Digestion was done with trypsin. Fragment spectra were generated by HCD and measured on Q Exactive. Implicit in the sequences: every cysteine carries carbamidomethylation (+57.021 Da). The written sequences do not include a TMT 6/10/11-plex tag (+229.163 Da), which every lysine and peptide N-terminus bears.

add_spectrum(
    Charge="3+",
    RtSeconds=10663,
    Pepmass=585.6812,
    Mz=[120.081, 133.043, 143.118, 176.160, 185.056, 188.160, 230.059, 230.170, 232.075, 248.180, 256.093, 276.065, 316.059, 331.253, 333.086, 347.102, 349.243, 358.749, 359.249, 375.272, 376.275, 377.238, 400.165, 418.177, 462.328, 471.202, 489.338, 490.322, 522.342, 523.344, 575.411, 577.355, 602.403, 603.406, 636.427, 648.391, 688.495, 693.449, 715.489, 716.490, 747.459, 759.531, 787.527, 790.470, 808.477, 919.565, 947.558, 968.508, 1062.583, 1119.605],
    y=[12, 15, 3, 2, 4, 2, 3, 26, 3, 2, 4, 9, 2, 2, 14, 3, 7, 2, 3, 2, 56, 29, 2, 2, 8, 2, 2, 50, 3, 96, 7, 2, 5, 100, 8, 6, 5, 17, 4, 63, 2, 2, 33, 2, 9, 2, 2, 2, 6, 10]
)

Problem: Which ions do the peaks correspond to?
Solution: 376.275 (y1+ +K), 523.344 (y2+ +F), 636.427 (y3+ +L), 693.449 (y4+ +G), 808.477 (y5+ +D), 968.508 (y6+ +C), 377.238 (b1+ +F), 490.322 (b2+ +I), 603.406 (b3+ +L), 716.490 (b4+ +L), 787.527 (b5+ +A), 947.558 (b6+ +C), 1062.583 (b7+ +D), 1119.605 (b8+ +G), 359.249 (y1-NH3+), 790.470 (y5-H2O+), 349.243 (a1+), 462.328 (a2+), 575.411 (a3+), 688.495 (a4+), 759.531 (a5+), 919.565 (a6+), 232.075 (int(AC)), 276.065 (int(CD)), 333.086 (int(CDG)), 347.102 (int(ACD)), 120.081 (F immonium), 133.043 (C(cam) immonium), 230.170 (intact tag)

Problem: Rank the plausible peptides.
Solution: FILLACDGLFK
Posterior probability: 99%

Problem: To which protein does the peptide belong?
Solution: Integrin-linked kinase-associated serine/threonine phosphatase 2C (ILKAP, Q9H0C8), residues 320 to 330.

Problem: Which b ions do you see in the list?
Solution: b1, b2, b3, b4, b5, b6, b7 and b8.

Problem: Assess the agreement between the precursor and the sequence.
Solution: Calculation gives m/z 585.6808, hence an error of +0.6 ppm.